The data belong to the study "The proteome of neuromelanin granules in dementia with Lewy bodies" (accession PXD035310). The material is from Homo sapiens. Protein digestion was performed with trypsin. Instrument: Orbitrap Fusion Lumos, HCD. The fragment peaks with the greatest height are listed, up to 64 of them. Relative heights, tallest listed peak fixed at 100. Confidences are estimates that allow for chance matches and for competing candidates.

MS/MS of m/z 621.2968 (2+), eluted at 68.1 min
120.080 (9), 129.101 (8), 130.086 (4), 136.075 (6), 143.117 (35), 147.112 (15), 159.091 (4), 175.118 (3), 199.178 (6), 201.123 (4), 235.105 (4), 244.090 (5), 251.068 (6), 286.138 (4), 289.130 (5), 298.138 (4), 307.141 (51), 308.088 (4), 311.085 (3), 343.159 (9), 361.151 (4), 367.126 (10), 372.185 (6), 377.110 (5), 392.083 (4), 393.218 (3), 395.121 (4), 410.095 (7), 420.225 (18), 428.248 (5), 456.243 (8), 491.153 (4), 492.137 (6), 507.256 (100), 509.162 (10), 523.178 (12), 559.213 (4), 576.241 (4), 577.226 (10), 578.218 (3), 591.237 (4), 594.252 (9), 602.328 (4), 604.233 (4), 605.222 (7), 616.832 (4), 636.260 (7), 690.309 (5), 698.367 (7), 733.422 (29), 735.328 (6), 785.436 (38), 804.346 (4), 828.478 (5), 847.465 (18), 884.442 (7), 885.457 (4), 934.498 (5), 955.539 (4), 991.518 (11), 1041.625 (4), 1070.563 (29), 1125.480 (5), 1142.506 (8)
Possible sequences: {"VC(+47.98)GSNLLSIC(+57.02)K": "90%"}
Modified residues: trioxidation on C2 and carbamidomethylation on C10; Theoretical neutral mass: 1240.5792 Da; Precursor error: -0.1 ppm; Share of listed intensity explained: 58%; Bond coverage: 9 of 10; Protein match: Myelin proteolipid protein (PLP1, P60201); Location: 219-229; Protein's organism: Homo sapiens; Residues the ladder does not order: none
Explained peaks: 129.101 y_1-H2O+ | 130.086 y_1-NH3+ | 147.112 y_1+ | 201.123 int. LS | 251.068 b_2+ | 289.130 y_2-H2O+ | 307.141 y_2+ | 308.088 b_3+ | 361.151 int. SIC(+57.02) | 367.126 a_4+ | 372.185 int. GSNL | 377.110 b_4-H2O+ | 395.121 b_4+ | 410.095 int. C(+47.98)GSN | 420.225 y_3+ | 428.248 int. SNLL | 491.153 b_5-H2O+ | 492.137 b_5-NH3+ | 507.256 y_4+ | 509.162 b_5+ | 602.328 y_5-H2O+ | 604.233 b_6-H2O+ | 605.222 b_6-NH3+ | 733.422 y_6+ | 735.328 b_7+ | 804.346 b_8-H2O+ | 847.465 y_7+ | 934.498 y_8+ | 991.518 y_9+ | 1125.480 y_10-NH3+ | 1142.506 y_10+